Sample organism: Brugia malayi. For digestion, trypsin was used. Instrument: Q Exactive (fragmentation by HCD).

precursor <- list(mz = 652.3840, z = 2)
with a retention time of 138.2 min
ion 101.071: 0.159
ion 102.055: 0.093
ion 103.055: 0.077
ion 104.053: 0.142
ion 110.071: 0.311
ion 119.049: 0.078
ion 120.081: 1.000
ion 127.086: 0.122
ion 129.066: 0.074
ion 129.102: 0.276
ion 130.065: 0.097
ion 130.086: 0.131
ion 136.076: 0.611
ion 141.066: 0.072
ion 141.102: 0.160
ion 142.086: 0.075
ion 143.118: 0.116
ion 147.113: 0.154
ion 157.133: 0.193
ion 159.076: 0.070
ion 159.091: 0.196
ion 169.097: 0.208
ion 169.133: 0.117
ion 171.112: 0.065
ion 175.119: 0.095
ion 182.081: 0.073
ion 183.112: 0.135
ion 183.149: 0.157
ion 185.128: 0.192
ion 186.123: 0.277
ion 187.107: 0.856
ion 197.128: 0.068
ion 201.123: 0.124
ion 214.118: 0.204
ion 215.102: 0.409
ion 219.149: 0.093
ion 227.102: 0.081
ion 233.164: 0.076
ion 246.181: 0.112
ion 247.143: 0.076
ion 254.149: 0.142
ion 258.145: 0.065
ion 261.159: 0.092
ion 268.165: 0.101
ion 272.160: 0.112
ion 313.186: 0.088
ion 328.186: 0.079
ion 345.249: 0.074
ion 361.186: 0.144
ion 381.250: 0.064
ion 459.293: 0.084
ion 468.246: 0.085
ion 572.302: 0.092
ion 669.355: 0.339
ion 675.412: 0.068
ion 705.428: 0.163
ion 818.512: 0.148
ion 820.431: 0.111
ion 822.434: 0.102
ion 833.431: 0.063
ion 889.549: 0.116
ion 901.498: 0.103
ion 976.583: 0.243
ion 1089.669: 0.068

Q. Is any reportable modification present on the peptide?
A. No.

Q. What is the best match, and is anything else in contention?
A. DVLSAIFVNVVK
Match probability: 0.99
Other contenders: none

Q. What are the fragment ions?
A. 147.11 y1 +K, 246.18 y2 +V, 345.25 y3 +V, 459.29 y4 +N, 705.43 y6 +FV, 818.51 y7 +I, 889.55 y8 +A, 976.58 y9 +S, 1089.67 y10 +L, 215.10 b2 +DV, 328.19 b3 +L, 129.10 y1-H2O, 130.09 y1-NH3, 468.25 b5-H2O, 187.11 a2, 254.15 int(LSA-H2O), 272.16 int(LSA), 313.19 int(VNV), 361.19 int(FVN), 120.08 immonium F

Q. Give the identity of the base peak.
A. m/z: 120.081 | Ion: immonium F | Description: the immonium ion of phenylalanine

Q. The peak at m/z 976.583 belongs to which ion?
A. Peak at m/z 976.583, assigned y9: the last 9 residues (SAIFVNVVK), charge 1+.

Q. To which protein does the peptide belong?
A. Api5-prov protein, putative (Bm10134, A0A0H5S7N7), residues 133 to 144.

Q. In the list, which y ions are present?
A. y1, y2, y3, y4, y6, y7, y8, y9 and y10.